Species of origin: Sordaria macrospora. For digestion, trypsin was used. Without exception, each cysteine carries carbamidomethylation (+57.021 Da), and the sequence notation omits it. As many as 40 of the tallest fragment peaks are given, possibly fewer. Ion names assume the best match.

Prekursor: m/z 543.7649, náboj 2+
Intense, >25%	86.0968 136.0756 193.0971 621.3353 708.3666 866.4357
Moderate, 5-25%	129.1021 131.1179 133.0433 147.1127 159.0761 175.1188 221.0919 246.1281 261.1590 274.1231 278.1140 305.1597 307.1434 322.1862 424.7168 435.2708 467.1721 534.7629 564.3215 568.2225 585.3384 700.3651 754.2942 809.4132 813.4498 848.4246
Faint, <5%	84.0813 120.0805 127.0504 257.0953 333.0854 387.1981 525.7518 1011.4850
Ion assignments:
175.12 → y(1) +R
322.19 → y(2) +F
435.27 → y(3) +I
621.34 → y(5) +GE
708.37 → y(6) +S
809.41 → y(7) +T
866.44 → y(8) +G
221.09 → b(2) +GY
278.11 → b(3) +G
305.16 → y(2)-NH3
848.42 → y(8)-H2O
424.72 → y(8)-H2O 2+
1011.49 → y(9)-H2O
193.10 → a(2)
534.76 → parent-H2O 2+
159.08 → int. GT
261.16 → int. IF
86.10 → Imm-L/I
120.08 → Imm-F
136.08 → Imm-Y
Putative IDs:
1. GYGTSGEIFR (99%)
Formula: C48H71N13O16
Monoisotopic mass: 1085.5142 Da
Precursor error: +1.0 ppm
Cleavages seen: 7 of 9
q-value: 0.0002
Protein: Serine hydrolase domain-containing protein (SMACR_03778, A0A8S8ZE55)
Taxon: Sordaria macrospora
Measured neutral mass: 1085.515 Da
Cleavage: one end was not made by the enzyme
Stretches of unproven order: G1-Y2, G6-E7